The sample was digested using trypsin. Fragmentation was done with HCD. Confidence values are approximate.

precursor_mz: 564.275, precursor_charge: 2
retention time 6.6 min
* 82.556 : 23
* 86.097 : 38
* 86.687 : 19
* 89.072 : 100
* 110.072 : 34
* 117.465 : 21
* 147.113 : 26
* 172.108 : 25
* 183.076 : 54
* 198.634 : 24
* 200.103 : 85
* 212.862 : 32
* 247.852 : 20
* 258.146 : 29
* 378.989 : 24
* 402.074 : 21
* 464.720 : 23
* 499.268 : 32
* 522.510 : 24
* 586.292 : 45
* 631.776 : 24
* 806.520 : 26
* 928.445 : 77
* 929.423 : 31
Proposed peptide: AQNDLSSHQK
Confidence: probable, 90%
Not ruled out: none in contention
Theoretical neutral mass: 1126.5367 Da
Intensity explained: 55%
Marked peaks: b2 (200.103), y8 (928.445), b2-NH3 (183.076), y5 (586.292), Imm-L/I (86.097), Imm-H (110.072), y4 (499.268), y2-NH3 (258.146), y1 (147.113), a2 (172.108), y8++ (464.720)